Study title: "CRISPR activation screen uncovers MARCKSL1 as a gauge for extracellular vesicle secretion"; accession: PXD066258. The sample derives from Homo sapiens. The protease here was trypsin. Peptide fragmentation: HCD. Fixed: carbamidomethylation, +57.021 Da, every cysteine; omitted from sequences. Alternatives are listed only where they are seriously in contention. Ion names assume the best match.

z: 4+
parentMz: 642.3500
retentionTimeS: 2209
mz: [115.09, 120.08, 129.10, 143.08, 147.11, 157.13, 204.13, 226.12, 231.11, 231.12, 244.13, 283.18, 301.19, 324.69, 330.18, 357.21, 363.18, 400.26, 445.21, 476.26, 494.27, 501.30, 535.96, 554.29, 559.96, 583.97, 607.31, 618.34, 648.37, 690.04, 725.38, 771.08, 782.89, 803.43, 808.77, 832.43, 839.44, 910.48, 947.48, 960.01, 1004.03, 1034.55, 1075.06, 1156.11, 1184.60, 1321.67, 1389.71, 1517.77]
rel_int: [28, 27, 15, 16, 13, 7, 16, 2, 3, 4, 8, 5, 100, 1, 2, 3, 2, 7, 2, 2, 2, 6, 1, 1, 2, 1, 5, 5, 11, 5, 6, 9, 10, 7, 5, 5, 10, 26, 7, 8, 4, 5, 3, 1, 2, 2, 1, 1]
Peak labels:
y1 147.11
y2 204.13
y3 301.19
y4 400.26
y5 501.30
y6 648.37
y6²⁺ 324.69
y18²⁺ 1034.55
y18³⁺ 690.04
y20²⁺ 1156.11
y20³⁺ 771.08
y21³⁺ 808.77
b2 143.08
b14²⁺ 803.43
b14³⁺ 535.96
b16²⁺ 910.48
b16³⁺ 607.31
b17²⁺ 960.01
y1-H2O 129.10
y3-H2O 283.18
b6-H2O 618.34
b19-H2O²⁺ 1075.06
a2 115.09
internal N[Deamidated]K 244.13
internal IN[Deamidated]K 357.21
internal IN[Deamidated]KH 494.27
imm F 120.08
Matches:
1. AAIN[Deamidated]KHIQTLRDWGVDVFTVPGK, probability 0.95
Calculated mass: 2565.3704 Da
Bond coverage: 11 of 22
Species: Escherichia coli